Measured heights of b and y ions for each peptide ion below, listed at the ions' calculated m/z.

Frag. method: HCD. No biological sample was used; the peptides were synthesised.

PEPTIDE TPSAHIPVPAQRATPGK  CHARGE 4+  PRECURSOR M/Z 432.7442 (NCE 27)
147.113	158	y_1
199.108	33	b_2
204.134	23	y_2
247.622	56	b_5²⁺
301.187	86	y_3
304.164	58	b_6²⁺
309.179	47	y_9³⁺
352.690	64	b_7²⁺
357.177	21	b_4
374.552	150	y_11³⁺
402.224	23	b_8²⁺
414.738	18	y_8²⁺
457.933	38	y_13³⁺
463.264	999	y_9²⁺
481.612	22	y_14³⁺
494.236	259	b_5
510.623	114	y_15³⁺
512.799	65	y_10²⁺
542.974	198	y_16³⁺
561.325	460	y_11²⁺
607.320	83	b_6
617.867	37	y_12²⁺
757.432	16	y_7
828.469	28	y_8
925.521	210	y_9
1024.590	14	y_10

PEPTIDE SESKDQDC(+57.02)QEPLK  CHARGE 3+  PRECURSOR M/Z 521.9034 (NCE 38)
147.113	803	y_1
217.082	492	b_2
260.197	245	y_2
357.250	999	y_3
486.292	151	y_4
547.236	79	b_5
614.351	117	y_5
630.798	120	y_10²⁺
674.314	421	y_11²⁺
774.381	276	y_6
790.321	115	b_7
889.408	153	y_7
1017.467	126	y_8
1132.494	292	y_9

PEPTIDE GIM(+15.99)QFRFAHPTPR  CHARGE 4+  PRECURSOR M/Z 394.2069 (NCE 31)
171.113	197	b_2
175.119	125	y_1
235.640	459	y_4²⁺
272.172	281	y_2
304.169	52	y_5²⁺
373.219	162	y_3
419.560	33	y_10³⁺
468.572	197	y_11³⁺
470.272	999	y_4
491.272	36	y_8²⁺
564.807	131	y_9²⁺
607.331	56	y_5
628.836	49	y_10²⁺
678.368	12	y_6